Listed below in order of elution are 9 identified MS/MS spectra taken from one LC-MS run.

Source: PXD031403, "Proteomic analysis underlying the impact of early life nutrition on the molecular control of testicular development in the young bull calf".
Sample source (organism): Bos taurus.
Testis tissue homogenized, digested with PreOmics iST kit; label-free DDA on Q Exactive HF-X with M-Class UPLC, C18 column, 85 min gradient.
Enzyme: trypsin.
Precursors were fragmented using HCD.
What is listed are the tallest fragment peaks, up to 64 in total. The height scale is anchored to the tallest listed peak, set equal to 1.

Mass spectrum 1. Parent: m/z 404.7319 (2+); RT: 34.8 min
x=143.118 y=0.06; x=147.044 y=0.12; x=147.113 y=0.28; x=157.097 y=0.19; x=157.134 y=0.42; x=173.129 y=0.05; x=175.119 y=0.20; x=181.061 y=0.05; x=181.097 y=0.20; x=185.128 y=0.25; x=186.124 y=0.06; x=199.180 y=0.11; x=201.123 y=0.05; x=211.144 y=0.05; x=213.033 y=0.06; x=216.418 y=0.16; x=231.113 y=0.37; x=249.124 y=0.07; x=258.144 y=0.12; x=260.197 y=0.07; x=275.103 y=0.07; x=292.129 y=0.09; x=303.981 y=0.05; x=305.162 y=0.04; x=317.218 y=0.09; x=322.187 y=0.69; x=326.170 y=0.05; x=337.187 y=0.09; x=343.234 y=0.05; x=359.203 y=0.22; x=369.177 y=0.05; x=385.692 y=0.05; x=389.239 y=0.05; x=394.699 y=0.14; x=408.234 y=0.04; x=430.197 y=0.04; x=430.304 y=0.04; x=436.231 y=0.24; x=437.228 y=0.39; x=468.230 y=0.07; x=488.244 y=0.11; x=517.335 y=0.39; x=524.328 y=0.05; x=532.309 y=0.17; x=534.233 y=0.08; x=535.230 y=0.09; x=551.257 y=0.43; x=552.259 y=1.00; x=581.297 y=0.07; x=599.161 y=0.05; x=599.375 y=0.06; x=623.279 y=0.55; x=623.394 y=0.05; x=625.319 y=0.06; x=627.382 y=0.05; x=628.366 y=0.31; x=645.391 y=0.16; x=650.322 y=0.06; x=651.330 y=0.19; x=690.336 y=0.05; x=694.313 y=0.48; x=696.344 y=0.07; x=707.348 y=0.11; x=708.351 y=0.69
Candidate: YQSLGIK (confidence 90%)
Theoretical neutral mass: 807.4491 Da | Neutral mass: 807.449 Da
Fragment matches: 147.113: y1 +K; 260.197: y2 +I; 317.218: y3 +G; 430.304: y4 +L; 517.335: y5 +S; 645.391: y6 +Q; 292.129: b2 +YQ; 627.382: y6-H2O; 628.366: y6-NH3; 275.103: b2-NH3

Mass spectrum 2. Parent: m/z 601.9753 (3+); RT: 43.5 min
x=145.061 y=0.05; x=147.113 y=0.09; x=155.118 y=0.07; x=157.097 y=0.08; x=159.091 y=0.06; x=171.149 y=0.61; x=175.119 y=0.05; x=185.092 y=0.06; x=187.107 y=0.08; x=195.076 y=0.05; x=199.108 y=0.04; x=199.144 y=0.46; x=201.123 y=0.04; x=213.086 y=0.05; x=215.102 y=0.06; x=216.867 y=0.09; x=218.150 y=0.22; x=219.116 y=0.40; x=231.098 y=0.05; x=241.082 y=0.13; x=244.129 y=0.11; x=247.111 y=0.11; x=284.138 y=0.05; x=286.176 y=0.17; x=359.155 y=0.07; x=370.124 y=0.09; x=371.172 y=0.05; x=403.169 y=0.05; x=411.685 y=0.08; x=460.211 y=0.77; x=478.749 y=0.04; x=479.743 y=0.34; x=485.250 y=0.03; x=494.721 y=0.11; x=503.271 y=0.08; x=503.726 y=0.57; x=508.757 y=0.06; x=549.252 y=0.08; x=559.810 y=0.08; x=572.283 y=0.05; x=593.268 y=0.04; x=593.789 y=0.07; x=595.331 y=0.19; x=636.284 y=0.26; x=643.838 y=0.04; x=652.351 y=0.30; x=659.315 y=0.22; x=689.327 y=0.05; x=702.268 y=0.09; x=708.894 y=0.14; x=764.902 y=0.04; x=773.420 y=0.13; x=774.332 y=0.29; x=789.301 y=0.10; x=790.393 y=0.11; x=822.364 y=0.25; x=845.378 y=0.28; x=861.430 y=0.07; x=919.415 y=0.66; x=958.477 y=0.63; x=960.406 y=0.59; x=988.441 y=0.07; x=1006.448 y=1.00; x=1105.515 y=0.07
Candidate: EEELNAIRTENSSLAK (confidence 90%)
Theoretical neutral mass: 1802.9010 Da | Neutral mass: 1802.904 Da
Fragment matches: 147.113: y1 +K; 218.150: y2 +A; 503.271: y9 2+; 559.810: y10 2+ +I; 595.331: y11 2+ +A; 652.351: y12 2+ +N; 708.894: y13 2+ +L; 773.420: y14 2+ +E; 201.123: y2-NH3; 643.838: y12-NH3 2+; 764.902: y14-NH3 2+; 241.082: b2-H2O; 370.124: b3-H2O; 231.098: a2
Probable second peptide in the scan: SGVDADSSYFR, charge 2, m/z 602.27; its peaks: 145.061: b2; 175.119: y1; 244.129: b3; 359.155: b4; 485.250: y3; 572.283: y4; 659.315: y5; 845.378: y7; 960.406: y8

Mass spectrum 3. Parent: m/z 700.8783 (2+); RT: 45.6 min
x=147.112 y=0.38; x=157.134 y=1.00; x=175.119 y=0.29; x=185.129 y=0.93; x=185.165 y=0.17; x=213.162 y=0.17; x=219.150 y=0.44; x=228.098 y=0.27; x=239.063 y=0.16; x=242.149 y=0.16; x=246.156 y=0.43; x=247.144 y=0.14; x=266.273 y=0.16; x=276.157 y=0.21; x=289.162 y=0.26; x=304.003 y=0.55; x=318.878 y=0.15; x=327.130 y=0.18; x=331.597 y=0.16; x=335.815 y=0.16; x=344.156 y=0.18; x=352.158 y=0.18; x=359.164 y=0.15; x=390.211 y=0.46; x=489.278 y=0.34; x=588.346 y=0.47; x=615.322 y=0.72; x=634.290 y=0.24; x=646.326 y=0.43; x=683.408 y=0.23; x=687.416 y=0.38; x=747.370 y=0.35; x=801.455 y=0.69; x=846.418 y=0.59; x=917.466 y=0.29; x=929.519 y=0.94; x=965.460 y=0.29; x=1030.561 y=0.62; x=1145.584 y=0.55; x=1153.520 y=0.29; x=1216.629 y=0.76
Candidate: AIADTGANVVVTGGR (confidence 99%)
Theoretical neutral mass: 1399.7419 Da | Neutral mass: 1399.742 Da
Fragment matches: 175.119: y1 +R; 289.162: y3 +GG; 390.211: y4 +T; 489.278: y5 +V; 588.346: y6 +V; 687.416: y7 +V; 801.455: y8 +N; 929.519: y10 +GA; 1030.561: y11 +T; 1145.584: y12 +D; 1216.629: y13 +A; 185.129: b2 +AI; 157.134: a2; 344.156: TGAN internal

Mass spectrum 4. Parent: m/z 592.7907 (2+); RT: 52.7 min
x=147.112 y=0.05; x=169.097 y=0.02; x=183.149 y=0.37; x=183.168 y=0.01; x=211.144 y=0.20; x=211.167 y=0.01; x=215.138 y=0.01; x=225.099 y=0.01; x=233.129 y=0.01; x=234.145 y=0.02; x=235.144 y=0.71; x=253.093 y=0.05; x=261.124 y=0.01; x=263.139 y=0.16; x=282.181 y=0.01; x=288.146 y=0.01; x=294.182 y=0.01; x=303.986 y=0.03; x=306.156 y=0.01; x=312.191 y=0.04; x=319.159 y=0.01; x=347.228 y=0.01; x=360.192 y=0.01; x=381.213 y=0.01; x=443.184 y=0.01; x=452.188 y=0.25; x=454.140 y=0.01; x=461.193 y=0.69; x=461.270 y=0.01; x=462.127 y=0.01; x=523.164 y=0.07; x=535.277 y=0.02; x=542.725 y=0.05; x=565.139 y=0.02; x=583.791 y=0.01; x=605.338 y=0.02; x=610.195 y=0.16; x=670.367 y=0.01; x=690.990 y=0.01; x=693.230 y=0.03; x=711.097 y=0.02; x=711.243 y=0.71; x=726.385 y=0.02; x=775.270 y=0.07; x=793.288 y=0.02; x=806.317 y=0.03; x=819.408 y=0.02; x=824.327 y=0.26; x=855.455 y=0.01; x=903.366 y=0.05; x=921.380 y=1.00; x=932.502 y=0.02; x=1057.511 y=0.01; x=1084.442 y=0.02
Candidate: DHLDDILESK (confidence 90%)
Theoretical neutral mass: 1183.5721 Da | Neutral mass: 1183.567 Da
Fragment matches: 147.112: y1 +K; 234.145: y2 +S; 819.408: y7; 932.502: y8 +L; 535.277: y9 2+ +H; 253.093: b2 +DH; 225.099: a2; 583.791: precursor-H2O 2+
Probable second peptide in the scan: VSHPALLSDGQWHTVK, charge 3, m/z 592.31; its peaks: 347.228: y3; 605.338: b6; 670.367: y5; 1057.511: y9

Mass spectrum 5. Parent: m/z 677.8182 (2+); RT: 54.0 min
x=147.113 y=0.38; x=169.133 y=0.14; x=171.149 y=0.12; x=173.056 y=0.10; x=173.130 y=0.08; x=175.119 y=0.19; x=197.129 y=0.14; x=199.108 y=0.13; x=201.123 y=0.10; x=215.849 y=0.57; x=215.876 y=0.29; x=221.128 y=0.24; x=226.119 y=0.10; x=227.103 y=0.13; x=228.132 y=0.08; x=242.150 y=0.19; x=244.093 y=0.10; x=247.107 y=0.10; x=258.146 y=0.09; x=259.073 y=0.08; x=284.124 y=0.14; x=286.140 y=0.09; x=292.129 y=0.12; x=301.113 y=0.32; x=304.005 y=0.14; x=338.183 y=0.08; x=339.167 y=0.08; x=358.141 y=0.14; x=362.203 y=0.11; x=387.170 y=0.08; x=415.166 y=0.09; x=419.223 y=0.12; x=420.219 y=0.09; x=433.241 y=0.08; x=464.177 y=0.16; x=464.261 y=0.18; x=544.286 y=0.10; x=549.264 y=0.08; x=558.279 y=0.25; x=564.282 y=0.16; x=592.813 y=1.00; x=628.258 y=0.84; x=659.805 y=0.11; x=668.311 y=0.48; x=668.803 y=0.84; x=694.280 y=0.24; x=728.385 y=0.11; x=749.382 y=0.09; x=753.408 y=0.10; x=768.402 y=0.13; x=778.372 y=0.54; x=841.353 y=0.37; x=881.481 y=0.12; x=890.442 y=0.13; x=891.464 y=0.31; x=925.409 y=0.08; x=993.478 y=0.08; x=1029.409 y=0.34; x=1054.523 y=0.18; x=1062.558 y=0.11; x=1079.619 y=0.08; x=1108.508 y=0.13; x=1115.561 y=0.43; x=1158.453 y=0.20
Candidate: GDQYIVDMANTK (confidence 99%)
Theoretical neutral mass: 1353.6235 Da | Neutral mass: 1353.622 Da
Fragment matches: 147.113: y1 +K; 362.203: y3 +NT; 433.241: y4 +A; 564.282: y5 +M; 778.372: y7 +VD; 891.464: y8 +I; 1054.523: y9 +Y; 173.056: b2 +GD; 301.113: b3 +Q; 464.177: b4 +Y

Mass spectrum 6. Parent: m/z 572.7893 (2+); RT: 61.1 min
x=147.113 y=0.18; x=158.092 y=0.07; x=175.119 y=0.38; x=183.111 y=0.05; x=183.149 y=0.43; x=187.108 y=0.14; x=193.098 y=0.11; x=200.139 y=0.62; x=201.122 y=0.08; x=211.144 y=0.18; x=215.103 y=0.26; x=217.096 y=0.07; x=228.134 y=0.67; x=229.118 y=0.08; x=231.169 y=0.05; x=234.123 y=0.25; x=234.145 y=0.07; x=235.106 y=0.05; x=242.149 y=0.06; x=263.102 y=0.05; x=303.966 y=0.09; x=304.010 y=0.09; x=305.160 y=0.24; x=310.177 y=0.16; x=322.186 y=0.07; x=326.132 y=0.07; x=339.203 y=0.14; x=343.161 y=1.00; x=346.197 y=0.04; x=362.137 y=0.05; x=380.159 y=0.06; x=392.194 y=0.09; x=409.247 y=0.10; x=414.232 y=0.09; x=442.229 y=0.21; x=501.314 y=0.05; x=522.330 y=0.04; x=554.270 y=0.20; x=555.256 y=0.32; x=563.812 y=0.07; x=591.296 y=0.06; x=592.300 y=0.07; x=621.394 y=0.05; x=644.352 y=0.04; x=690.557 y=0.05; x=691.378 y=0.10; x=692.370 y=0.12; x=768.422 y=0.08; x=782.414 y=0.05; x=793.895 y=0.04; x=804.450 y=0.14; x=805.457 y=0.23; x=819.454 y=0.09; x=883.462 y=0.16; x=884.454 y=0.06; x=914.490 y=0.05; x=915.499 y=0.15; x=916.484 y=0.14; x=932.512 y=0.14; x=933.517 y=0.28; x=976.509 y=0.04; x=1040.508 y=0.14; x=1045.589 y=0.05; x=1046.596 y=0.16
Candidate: NFDM[Oxidation]VIVYK (confidence 90%)
Theoretical neutral mass: 1143.5634 Da | Neutral mass: 1143.564 Da
Fragment matches: 147.113: y1 +K; 310.177: y2 +Y; 409.247: y3 +V; 522.330: y4 +I; 621.394: y5 +V; 768.422: y6 +M[Oxidation]; 883.462: y7 +D; 442.229: y7 2+; 234.123: a2

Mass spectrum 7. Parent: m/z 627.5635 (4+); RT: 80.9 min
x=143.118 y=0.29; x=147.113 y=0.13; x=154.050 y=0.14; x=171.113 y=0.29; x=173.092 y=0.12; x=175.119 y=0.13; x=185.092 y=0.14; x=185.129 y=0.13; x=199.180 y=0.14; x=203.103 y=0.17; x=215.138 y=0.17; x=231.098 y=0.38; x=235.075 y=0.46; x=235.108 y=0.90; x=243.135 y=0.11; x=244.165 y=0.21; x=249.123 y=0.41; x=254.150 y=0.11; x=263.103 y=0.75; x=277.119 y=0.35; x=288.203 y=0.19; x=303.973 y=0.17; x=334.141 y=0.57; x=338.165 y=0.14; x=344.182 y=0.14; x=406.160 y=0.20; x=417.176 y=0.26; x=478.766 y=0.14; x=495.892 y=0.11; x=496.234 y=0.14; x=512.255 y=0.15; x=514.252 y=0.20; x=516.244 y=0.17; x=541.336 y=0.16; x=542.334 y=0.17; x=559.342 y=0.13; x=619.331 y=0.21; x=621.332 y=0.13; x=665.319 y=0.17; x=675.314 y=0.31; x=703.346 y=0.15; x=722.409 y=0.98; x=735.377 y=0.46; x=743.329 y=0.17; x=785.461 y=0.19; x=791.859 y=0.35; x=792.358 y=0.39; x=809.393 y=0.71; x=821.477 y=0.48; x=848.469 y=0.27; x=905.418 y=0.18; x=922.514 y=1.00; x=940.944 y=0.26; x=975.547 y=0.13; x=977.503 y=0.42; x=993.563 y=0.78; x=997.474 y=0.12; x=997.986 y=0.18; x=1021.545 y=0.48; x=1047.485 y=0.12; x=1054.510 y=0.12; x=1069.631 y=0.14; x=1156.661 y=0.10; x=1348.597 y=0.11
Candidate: VATELLALNPHWDGDTVYHEAR (confidence 99%)
Theoretical neutral mass: 2506.2241 Da | Neutral mass: 2506.225 Da
Fragment matches: 175.119: y1 +R; 512.255: y4 +HEA; 675.314: y5 +Y; 338.165: y5 2+; 1047.485: y9; 1348.597: y11 +WD; 743.329: y12 2+ +H; 495.892: y12 3+; 791.859: y13 2+ +P; 905.418: y15 2+ +LN; 940.944: y16 2+ +A; 997.474: y17 2+ +L; 665.319: y17 3+; 171.113: b2 +VA; 254.150: b3-H2O; 143.118: a2; 244.165: a3; 792.358: y13 2+ 13C
Probable second peptide in the scan: DFATVYVEAIK, charge 2, m/z 628.33; its peaks: 147.113: y1; 263.103: b2; 334.141: b3; 559.342: y5; 722.409: y6; 821.477: y7; 993.563: y9

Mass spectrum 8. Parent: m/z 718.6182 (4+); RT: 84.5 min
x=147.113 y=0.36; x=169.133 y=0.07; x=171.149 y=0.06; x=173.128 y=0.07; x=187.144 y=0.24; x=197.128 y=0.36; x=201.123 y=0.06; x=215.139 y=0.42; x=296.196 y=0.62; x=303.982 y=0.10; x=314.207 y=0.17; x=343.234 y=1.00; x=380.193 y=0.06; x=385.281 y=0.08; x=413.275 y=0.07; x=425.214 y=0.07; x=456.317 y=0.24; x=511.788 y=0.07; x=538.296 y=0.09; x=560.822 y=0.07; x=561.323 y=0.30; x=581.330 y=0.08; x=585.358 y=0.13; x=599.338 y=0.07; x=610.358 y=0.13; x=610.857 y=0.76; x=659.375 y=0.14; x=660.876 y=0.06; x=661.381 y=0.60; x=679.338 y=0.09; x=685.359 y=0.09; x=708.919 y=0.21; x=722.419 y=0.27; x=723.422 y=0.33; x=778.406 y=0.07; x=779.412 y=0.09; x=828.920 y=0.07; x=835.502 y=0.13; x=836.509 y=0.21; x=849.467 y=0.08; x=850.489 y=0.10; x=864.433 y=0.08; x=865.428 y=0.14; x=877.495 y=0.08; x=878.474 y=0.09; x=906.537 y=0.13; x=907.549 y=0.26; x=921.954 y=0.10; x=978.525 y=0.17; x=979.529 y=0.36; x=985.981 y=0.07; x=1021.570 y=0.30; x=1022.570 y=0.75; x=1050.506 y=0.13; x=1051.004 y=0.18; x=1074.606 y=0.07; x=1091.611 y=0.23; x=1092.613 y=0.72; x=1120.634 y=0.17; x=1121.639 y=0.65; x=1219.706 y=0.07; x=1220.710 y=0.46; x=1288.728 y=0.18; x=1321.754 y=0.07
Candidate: LAYGAGRDEVRPEEIADQELAEALQK (confidence 90%)
Theoretical neutral mass: 2870.4410 Da | Neutral mass: 2870.444 Da
Fragment matches: 147.113: y1 +K; 659.375: y6; 828.920: b15 2+; 864.433: b16 2+ +A; 921.954: b17 2+ +D; 985.981: b18 2+ +Q; 1050.506: b19 2+ +E; 1051.004: b19 2+ 13C

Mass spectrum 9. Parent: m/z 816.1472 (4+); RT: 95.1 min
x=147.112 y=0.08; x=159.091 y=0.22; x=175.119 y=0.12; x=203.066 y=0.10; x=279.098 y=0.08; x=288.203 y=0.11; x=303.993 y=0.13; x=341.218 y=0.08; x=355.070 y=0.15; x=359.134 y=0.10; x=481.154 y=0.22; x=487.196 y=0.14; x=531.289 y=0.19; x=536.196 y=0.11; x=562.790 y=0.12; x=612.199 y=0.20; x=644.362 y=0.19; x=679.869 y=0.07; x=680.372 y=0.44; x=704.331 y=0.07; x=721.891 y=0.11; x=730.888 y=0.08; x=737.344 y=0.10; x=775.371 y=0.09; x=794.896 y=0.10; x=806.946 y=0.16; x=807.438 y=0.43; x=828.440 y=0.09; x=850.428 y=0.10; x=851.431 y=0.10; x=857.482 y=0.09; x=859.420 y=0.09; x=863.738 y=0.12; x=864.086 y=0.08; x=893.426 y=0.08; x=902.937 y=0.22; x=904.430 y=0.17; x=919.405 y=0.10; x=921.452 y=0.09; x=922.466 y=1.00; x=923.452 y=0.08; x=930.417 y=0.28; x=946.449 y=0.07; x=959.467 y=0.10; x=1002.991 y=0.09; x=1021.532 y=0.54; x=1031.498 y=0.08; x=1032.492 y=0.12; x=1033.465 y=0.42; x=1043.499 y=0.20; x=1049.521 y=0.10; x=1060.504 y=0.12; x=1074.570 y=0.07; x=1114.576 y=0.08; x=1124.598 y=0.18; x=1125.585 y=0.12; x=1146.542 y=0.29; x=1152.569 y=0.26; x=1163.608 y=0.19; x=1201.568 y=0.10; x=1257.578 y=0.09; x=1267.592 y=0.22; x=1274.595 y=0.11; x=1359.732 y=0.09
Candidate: RATLDEEDLVDSLSESDVYPNHLQVNFR (confidence 90%)
Theoretical neutral mass: 3260.5586 Da | Neutral mass: 3260.560 Da
Fragment matches: 175.119: y1 +R; 1124.598: y9; 562.790: y9 2+; 794.896: y13 2+; 859.420: y14 2+ +E; 902.937: y15 2+ +S; 959.467: y16 2+ +L; 1002.991: y17 2+ +S; 1060.504: y18 2+ +D; 930.417: b8; 1043.499: b9 +L; 1257.578: b11 +VD; 850.428: y14-H2O 2+